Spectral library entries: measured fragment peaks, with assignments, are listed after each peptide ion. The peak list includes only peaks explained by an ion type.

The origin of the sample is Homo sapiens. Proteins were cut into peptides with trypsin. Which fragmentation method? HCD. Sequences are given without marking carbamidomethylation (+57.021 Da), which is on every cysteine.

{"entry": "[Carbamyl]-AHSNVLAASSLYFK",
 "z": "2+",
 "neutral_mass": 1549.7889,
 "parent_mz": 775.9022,
 "productMz": [110.072,120.081,129.102,136.076,147.113,252.109,294.181,339.140,453.183,457.243,524.261,552.250,665.337,709.874,710.375,718.880,736.374,744.385,766.899,767.392,807.410,815.432,886.469,963.457,999.553,1076.543,1098.622,1212.663,1299.694],
 "intensity": [67,61,32,34,40,100,51,42,37,35,15,67,31,26,28,81,22,37,33,67,18,33,48,14,84,20,24,36,77],
 "label": ["H immonium","F immonium","y1-18","Y immonium","y1","b2","y2","b3","b4","y3","a5","b5","b6","y13-18^2","y13-18^2+i","y13^2","b7","y6","prec-18^2","prec-17^2","b8","y7","y8","b10-18","y9","b11-18","y10","y11","y12"]}
ID confidence: firm

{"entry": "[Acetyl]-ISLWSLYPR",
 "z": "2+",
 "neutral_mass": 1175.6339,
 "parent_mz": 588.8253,
 "productMz": [128.107,156.102,159.092,173.129,175.119,201.123,225.123,243.134,255.145,272.172,328.224,338.207,356.218,369.192,387.204,418.208,435.235,542.295,548.319,635.351,821.430,934.521,1021.538],
 "intensity": [24,15,20,27,28,7,26,33,26,58,7,37,19,7,3,10,41,10,28,100,71,13,6],
 "label": ["a1","b1","W immonium","int. SL-28","y1","int. SL","b2-18","b2","y2-17","y2","a3","b3-18","b3","int. SLW-18","int. SLW","y3-17","y3","b4","y4","y5","y6","y7","y8"]}
ID confidence: firm

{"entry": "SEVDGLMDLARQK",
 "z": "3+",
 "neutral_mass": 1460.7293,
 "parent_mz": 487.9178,
 "productMz": [102.055,104.053,129.102,130.087,147.113,189.087,217.082,272.123,286.141,431.232,502.307,516.287,573.800,615.395,623.337,730.421,844.432,861.461],
 "intensity": [22,28,44,29,48,100,96,35,18,18,11,56,76,25,80,48,11,53],
 "label": ["E immonium","M immonium","y1-18","y1-17","y1","a2","b2","int. VDG","int. DGL","y7^2","y4","y9^2","y10^2","y5","y11^2","y6","y7-17","y7"]}
ID confidence: firm